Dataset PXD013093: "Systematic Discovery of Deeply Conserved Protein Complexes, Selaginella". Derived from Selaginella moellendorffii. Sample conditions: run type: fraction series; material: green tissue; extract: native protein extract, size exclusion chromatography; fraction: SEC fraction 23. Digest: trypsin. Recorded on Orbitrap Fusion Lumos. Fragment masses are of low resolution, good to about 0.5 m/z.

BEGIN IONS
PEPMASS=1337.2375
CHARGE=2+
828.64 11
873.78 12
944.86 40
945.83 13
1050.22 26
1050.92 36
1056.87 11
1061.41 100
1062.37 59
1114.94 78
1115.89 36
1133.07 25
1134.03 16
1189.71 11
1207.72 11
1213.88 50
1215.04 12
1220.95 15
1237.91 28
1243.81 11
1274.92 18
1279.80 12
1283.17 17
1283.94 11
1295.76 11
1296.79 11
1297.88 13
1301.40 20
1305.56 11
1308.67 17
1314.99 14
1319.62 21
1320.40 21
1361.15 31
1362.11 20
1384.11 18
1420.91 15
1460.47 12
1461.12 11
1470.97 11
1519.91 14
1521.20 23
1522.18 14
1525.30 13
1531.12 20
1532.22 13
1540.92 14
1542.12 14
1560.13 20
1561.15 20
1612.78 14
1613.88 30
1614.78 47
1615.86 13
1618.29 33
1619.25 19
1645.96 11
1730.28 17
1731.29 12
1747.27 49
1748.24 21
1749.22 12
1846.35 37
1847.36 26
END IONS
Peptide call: SINM(+15.99)IPGVVESGLFVGIANTVLVATR
Reliability: 0.90
Modified residues: oxidation on M4
Calculated monoisotopic mass: 2672.4571 Da
Precursor error: +1.2 ppm
Share of listed intensity explained: 43%
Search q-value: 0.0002
Neutral mass: 2672.460 Da
Residues the ladder does not order: S1-V8, G12-L13, G16-I17, N19-R26
Peak assignments:
873.78 → y8+
944.86 → y9+
1114.94 → y11+
1213.88 → y12+
1361.15 → y13+
1531.12 → y15+
1618.29 → y16+
1747.27 → y17+
1846.35 → y18+
828.64 → b8+
1056.87 → b10+
1461.12 → b14+
1560.13 → b15+
1730.28 → b17+
945.83 → y9+ isotope
1115.89 → y11+ isotope
1215.04 → y12+ isotope
1362.11 → y13+ isotope
1532.22 → y15+ isotope
1561.15 → b15+ isotope
1619.25 → y16+ isotope
1731.29 → b17+ isotope
1748.24 → y17+ isotope
1847.36 → y18+ isotope